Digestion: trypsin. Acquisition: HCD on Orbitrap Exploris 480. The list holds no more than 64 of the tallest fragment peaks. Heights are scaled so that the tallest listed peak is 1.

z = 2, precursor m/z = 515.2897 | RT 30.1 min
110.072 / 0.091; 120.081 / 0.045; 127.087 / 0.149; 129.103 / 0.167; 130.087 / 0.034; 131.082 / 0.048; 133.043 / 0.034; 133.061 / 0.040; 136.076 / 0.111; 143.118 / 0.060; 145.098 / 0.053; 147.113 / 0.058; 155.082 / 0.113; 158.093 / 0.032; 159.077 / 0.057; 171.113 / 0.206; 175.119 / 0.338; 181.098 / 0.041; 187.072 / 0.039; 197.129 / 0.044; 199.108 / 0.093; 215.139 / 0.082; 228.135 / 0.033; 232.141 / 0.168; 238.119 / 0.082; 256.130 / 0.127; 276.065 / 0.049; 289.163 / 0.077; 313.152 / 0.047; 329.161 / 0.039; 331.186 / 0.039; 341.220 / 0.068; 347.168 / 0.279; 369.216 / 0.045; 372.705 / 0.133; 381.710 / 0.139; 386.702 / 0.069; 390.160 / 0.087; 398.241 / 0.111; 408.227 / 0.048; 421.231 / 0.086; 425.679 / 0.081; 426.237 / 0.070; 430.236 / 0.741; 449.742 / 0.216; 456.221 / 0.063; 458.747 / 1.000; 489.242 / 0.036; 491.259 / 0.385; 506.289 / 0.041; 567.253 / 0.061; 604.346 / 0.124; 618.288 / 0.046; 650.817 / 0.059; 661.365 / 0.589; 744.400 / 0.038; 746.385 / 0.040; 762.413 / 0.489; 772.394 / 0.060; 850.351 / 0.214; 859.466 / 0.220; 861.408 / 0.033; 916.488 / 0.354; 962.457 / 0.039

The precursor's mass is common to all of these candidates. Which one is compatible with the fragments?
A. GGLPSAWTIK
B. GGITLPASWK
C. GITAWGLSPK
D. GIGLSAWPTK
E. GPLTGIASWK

E fits best.

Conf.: confident
Explained peaks:
m/z 661.365: y6
m/z 762.413: y7
m/z 491.259: y4
m/z 129.103: y1-H2O
m/z 127.087: a2
m/z 381.710: y7 2+
m/z 372.705: y7-H2O 2+
m/z 604.346: y5
m/z 155.082: b2
m/z 398.241: a5
m/z 426.237: b5
m/z 341.220: a4
m/z 147.113: y1
m/z 408.227: b5-H2O
m/z 369.216: b4
m/z 506.289: p-H2O 2+
m/z 331.186: y6 2+
m/z 744.400: y7-H2O
m/z 130.087: y1-NH3
Probably mixed in: ASC[+57.0215]DFTDKEANER, charge 3, m/z 514.89; its peaks: b2 159.077, y1 175.119, y4 489.242, y5 618.288, y7 861.408, y8 962.457